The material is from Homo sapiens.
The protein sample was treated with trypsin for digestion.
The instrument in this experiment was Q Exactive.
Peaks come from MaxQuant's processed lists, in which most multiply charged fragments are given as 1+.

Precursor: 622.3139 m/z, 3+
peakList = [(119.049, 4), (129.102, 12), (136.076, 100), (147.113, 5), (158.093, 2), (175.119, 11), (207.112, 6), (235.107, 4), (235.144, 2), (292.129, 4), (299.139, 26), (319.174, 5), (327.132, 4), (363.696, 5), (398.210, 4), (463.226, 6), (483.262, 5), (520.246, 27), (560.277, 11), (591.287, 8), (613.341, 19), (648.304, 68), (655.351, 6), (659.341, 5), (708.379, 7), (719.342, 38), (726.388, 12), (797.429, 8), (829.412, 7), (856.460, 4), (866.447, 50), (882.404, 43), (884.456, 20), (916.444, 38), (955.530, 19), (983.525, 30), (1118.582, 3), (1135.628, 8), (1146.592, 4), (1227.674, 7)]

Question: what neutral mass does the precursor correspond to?
1863.920 Da, found by subtracting 1.00728 from the m/z and multiplying the difference by 3.

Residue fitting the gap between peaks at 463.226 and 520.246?
gap=57.020; residue=glycine (G); residue mass=57.021

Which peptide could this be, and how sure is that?
GARPVSSAASVYAGAGGSGSR [0.99]

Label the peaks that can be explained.
136.076 -> imm. Y | 158.093 -> y1-NH3 | 175.119 -> y1 | 207.112 -> int YA-CO | 235.107 -> int YA | 292.129 -> int YAG | 319.174 -> y3 | 363.696 -> b8²⁺ | 463.226 -> y5 | 483.262 -> b11-H2O²⁺ | 520.246 -> y6 | 591.287 -> y7 | 648.304 -> y8 | 655.351 -> b7 | 708.379 -> b8-H2O | 719.342 -> y9 | 726.388 -> b8 | 797.429 -> b9 | 856.460 -> a10 | 866.447 -> b10-H2O | 882.404 -> y10 | 884.456 -> b10 | 955.530 -> a11 | 983.525 -> b11 | 1146.592 -> b12

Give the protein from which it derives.
Keratin, type I cytoskeletal 18 (KRT18, P05783), residues 25 to 45.

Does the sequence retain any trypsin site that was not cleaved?
Zero.